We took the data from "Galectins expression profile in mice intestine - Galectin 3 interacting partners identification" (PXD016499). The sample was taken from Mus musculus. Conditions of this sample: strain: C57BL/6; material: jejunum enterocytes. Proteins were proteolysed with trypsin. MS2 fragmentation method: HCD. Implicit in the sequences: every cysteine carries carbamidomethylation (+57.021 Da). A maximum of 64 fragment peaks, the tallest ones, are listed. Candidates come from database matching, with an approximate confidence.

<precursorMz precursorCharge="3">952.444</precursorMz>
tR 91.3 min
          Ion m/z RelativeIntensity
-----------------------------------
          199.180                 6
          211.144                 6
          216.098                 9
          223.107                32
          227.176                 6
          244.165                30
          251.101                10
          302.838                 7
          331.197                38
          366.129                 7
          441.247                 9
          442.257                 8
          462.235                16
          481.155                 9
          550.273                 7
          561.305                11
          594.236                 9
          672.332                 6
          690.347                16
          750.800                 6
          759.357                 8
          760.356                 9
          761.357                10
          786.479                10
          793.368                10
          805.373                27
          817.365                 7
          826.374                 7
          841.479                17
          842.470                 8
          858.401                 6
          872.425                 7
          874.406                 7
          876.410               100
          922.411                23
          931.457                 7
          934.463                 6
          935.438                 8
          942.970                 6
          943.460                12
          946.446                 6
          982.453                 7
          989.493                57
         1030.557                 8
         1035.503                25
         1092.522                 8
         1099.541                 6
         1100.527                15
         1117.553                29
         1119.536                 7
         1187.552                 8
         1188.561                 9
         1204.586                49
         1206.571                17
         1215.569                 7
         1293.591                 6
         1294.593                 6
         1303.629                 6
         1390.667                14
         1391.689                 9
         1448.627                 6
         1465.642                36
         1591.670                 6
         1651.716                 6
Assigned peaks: {"y(2)": 244.17, "y(3)": 331.20, "y(4)": 462.24, "y(5)": 561.31, "y(6)": 690.35, "y(7)": 805.37, "y(8)": 876.41, "y(9)": 989.49, "y(10)": 1117.55, "y(11)": 1204.59, "y(12)": 1390.67, "b(2)": 251.10, "b(3)": 366.13, "b(4)": 481.16, "b(5)": 594.24, "b(7)": 793.37, "b(8)": 922.41, "b(9)": 1035.50, "b(10)": 1092.52, "b(11)": 1206.57, "b(12)": 1293.59, "b(14)": 1465.64, "b(15)": 1651.72, "y(6)-H2O": 672.33, "y(8)-H2O": 858.40, "y(10)-H2O": 1099.54, "y(10)-NH3": 1100.53, "y(10)-H2O++": 550.27, "y(11)-NH3": 1187.55, "y(24)-NH3++": 1294.59, "b(11)-H2O": 1188.56, "b(14)-NH3": 1448.63, "b(15)-H2O++": 817.37, "a(2)": 223.11, "internal SQ": 216.10}
Putative IDs: {"SYDDLKAELGNSGDWSQIADEVMSPK": "99%"}
Modifications: none
Explained intensity: 75%
Backbone bonds with an ion: 21 of 25
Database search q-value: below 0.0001
Protein match: Villin-1 (Vil1, Q62468)
Protein's organism: Mus musculus